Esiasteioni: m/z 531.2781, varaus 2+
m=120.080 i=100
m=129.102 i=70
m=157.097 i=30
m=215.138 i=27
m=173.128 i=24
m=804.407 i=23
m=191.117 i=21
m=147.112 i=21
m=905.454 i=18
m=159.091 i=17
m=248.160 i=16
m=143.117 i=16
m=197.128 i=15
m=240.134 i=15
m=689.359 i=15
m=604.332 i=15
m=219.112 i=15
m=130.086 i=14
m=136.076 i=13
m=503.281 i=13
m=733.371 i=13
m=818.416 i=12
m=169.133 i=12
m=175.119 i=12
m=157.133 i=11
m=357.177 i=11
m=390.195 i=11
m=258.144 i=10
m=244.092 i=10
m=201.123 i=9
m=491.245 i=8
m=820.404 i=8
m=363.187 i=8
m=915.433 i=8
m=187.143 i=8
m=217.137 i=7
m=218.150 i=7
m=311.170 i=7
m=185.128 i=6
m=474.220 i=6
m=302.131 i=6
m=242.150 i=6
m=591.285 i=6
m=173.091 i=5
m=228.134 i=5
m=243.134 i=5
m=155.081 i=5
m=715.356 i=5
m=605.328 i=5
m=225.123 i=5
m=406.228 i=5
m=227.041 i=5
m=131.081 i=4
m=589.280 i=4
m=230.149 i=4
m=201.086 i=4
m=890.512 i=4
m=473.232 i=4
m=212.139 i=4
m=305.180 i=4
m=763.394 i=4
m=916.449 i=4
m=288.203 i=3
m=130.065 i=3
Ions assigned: 129.102 = a1; 157.097 = b1; 804.407 = y7; 147.112 = y1; 905.454 = y8; 248.160 = y2; 240.134 = b2-H2O; 604.332 = y5; 130.086 = y1-NH3; 733.371 = y6; 357.177 = LQD internal; 258.144 = b2; 491.245 = y4; 363.187 = y3; 915.433 = b8; 311.170 = b3-H2O; 474.220 = y4-NH3; 302.131 = TAE internal; 715.356 = y6-H2O; 230.149 = a2; 473.232 = y4-H2O
Ranking:
1. (carb)-LTAELQDTK: 0.90
Chemical formula: C44H76N12O18; Calculated mass: 1060.5401 Da; Explained intensity: 40%; Cleavages seen: 8 of 8; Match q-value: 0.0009; From protein: Unconventional myosin-XVIIIa (MYO18A, Q92614); Location: 1435-1443; Organism: Homo sapiens; Neutral mass: 1060.542 Da; Order not fixed by the main ion series: none

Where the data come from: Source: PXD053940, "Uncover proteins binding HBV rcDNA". The analysed material came from Homo sapiens. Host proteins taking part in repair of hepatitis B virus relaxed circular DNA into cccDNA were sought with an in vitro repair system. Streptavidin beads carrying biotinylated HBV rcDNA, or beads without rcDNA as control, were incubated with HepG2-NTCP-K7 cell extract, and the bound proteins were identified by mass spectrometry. Conditions of this sample: strain: HepG2-NTCP-K7; material: cell extract; time: 5 min; extract: streptavidin bead pull-down, urea elution. Proteolysis was carried out with trypsin. Spectra from Orbitrap Exploris 480, fragmentation method HCD.